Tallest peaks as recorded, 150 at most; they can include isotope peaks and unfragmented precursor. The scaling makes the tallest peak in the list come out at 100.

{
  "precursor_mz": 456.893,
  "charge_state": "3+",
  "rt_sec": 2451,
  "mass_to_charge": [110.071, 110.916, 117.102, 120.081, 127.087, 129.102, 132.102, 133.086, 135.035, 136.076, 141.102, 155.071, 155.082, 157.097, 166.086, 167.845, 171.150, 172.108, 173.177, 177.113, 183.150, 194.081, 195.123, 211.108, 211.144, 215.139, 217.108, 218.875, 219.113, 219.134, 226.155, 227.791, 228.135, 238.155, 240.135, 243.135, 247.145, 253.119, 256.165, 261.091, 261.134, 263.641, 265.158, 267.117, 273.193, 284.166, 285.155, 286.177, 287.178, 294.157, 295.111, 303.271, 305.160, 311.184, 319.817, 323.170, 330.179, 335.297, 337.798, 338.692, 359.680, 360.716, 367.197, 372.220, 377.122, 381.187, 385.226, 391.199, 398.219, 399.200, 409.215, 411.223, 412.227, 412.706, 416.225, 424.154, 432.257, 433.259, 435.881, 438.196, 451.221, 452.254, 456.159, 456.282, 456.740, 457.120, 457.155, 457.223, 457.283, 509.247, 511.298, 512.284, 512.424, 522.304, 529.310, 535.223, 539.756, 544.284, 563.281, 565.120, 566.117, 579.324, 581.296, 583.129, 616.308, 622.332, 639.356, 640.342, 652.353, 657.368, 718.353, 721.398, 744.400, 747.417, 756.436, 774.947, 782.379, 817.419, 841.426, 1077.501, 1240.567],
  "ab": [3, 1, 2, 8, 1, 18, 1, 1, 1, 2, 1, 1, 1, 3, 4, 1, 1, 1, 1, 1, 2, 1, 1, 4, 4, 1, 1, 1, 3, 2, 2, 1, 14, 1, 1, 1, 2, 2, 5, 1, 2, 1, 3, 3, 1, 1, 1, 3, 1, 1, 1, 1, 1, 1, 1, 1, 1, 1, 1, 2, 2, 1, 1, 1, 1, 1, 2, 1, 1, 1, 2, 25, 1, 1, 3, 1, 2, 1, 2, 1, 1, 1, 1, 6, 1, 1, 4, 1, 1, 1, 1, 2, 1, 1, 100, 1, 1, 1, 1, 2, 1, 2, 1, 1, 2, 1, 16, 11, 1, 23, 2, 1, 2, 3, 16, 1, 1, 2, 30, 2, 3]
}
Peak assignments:
110.071	Imm-H
120.081	Imm-F
136.076	Imm-Y
166.086	y1
253.119	y2
359.680	y6^2+
409.215	y7^2+
451.221	prec-NH3^3+
452.254	y4
535.223	b4-NH3
563.281	y5-H2O
581.296	y5
718.353	y6
817.419	y7
1077.501	y9
1240.567	y10
Suggested sequence: KYMEVHEKASF 90%
PTMs: none | Formula: C62H93N15O18S | Cleavages seen: 8 of 10 | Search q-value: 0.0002 | From protein: Tyrosine-protein phosphatase non-receptor type 23 (PTPN23, Q9H3S7) | Protein's organism: Homo sapiens | Precursor neutral mass: 1367.657 Da | Order taken from the database: M3-E4, K8-A9
Probable co-eluting peptide: GVVQPGRSL (2+, m/z 456.77): y1 132.102, b2 157.097, y2 219.134, b3 256.165, y4 432.257, y5 529.310, y6 657.368, y7 756.436

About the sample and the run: Species: Homo sapiens. The sample: material: primary tumor tissue (large intestine); clinical group: colorectal adenocarcinoma; extract: HLA class I peptides (W6/32 immunoprecipitation). Take into account that no protease digestion was applied to these peptides. Analysis was carried out on Orbitrap Ascend.